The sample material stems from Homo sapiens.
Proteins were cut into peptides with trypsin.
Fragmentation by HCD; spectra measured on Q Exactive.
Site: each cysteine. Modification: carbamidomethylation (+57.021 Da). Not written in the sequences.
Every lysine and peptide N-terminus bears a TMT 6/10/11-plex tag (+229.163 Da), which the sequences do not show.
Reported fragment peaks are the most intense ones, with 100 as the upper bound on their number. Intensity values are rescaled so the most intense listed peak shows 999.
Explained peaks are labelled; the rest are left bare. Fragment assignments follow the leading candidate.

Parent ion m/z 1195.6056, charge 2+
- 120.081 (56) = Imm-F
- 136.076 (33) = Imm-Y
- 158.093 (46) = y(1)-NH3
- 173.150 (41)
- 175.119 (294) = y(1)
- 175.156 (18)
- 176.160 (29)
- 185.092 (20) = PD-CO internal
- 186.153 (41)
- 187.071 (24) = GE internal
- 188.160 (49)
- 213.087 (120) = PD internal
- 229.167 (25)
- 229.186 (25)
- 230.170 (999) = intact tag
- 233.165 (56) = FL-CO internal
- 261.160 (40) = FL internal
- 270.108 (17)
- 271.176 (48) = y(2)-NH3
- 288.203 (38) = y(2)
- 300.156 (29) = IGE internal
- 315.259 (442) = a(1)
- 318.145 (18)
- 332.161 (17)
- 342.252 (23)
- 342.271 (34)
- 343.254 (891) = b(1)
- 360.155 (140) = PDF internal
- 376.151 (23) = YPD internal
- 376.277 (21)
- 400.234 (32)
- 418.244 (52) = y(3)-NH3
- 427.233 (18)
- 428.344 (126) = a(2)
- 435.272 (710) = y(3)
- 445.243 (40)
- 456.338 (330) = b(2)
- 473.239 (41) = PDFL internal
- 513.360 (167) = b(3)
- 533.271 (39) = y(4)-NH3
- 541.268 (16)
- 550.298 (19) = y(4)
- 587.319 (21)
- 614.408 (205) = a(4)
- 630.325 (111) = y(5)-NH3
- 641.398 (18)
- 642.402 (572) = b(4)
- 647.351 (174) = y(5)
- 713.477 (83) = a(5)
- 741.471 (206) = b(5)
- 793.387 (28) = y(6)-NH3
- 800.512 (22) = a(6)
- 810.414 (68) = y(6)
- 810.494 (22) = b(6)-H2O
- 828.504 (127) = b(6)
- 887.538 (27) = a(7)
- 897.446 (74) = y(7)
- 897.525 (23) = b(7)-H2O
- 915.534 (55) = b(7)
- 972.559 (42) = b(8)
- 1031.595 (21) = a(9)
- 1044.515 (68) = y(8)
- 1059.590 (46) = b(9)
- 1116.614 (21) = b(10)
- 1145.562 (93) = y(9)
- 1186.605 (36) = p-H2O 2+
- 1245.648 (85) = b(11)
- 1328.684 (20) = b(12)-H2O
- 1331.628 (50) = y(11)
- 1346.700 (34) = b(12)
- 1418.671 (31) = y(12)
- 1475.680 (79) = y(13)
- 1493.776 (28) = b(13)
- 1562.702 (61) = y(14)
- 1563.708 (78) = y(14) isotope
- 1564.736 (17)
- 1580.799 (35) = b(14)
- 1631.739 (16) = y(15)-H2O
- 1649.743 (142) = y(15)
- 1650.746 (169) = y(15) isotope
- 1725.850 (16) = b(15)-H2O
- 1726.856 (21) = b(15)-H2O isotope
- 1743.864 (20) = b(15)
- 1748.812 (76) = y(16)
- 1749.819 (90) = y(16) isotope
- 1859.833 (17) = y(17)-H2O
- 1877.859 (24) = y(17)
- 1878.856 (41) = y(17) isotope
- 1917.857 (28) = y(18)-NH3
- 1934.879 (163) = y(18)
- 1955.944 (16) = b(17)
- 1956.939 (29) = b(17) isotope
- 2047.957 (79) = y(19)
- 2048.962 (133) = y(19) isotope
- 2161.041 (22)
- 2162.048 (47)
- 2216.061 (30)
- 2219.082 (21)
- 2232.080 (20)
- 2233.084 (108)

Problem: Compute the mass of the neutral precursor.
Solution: With 1.00728 as the proton mass, (m/z − 1.00728) × 2 = 2389.197 Da.

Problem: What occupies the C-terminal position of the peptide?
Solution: R = arginine.

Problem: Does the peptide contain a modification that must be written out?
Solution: The answer is no.

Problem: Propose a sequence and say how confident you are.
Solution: {"LIGEVSSGSGETFSYPDFLR": 0.99}